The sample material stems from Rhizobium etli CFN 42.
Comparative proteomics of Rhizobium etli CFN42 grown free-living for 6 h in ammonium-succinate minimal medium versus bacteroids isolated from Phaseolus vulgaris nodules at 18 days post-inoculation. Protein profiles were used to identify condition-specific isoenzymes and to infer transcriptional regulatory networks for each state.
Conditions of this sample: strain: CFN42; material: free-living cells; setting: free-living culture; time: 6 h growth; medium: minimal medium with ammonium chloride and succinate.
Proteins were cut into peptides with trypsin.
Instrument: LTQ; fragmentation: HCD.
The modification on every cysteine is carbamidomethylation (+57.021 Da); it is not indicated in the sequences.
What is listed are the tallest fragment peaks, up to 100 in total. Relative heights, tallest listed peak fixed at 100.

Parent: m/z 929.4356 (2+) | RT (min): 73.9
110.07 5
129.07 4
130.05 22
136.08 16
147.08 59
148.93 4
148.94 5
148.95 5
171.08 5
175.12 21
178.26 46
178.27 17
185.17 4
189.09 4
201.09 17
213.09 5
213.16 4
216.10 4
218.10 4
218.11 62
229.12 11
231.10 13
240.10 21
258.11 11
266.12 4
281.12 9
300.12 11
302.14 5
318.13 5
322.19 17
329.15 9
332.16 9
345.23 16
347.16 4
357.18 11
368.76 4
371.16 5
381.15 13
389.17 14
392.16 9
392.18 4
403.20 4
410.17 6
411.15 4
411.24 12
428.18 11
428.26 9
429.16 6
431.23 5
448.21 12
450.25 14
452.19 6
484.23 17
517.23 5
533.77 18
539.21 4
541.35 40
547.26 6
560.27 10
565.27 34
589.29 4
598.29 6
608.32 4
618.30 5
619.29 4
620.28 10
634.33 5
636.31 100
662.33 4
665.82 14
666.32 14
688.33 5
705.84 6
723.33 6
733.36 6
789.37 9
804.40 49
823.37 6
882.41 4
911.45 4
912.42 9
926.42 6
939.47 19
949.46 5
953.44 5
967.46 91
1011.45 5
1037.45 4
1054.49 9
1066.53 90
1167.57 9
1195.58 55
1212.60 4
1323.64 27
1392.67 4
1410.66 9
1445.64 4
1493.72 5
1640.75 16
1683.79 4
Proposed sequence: AIHQDAPAYVEQSTEAQ
Conf.: near certain, 99%
Modifications: none | Molecular formula: C79H120N22O30 | Theoretical neutral mass: 1856.8541 Da | Mass error: +1.4 ppm | Explained intensity: 72% | Bonds covered: 14 of 16 | Source protein: ATP synthase subunit beta (atpD, Q2K3H0) | Species: Rhizobium etli | Precursor neutral mass: 1856.857 Da
What each peak is: 147.08: y1+; 218.11: y2+; 347.16: y3+; 448.21: y4+; 322.19: b3+; 450.25: b4+; 565.27: b5+; 636.31: b6+; 733.36: b7+; 804.40: b8+; 967.46: b9+; 484.23: b9++; 1066.53: b10+; 533.77: b10++; 1195.58: b11+; 598.29: b11++; 1323.64: b12+; 662.33: b12++; 1410.66: b13+; 705.84: b13++; 1640.75: b15+; 129.07: y1-H2O+; 130.05: y1-NH3+; 201.09: y2-NH3+; 329.15: y3-H2O+; 517.23: y5-H2O+; 1037.45: y9-NH3+; 547.26: b5-H2O+; 618.30: b6-H2O+; 619.29: b6-NH3+; 949.46: b9-H2O+; 589.29: b11-H2O++; 608.32: a6+; 939.47: a9+; 171.08: internal ST-H2O; 189.09: internal ST; 213.09: internal TE-H2O; 216.10: internal QS; 229.12: internal VE; 231.10: internal TE; 240.10: internal EQ-H2O; 258.11: internal EQ; 266.12: internal HQ; 300.12: internal STE-H2O; 302.14: internal TEA; 318.13: internal STE; 332.16: internal PAY; 357.18: internal VEQ; 381.15: internal HQD; 389.17: internal STEA; 392.18: internal YVE; 431.23: internal PAYV; 452.19: internal HQDA; 560.27: internal PAYVE; 688.33: internal PAYVEQ; 110.07: imm(H); 136.08: imm(Y)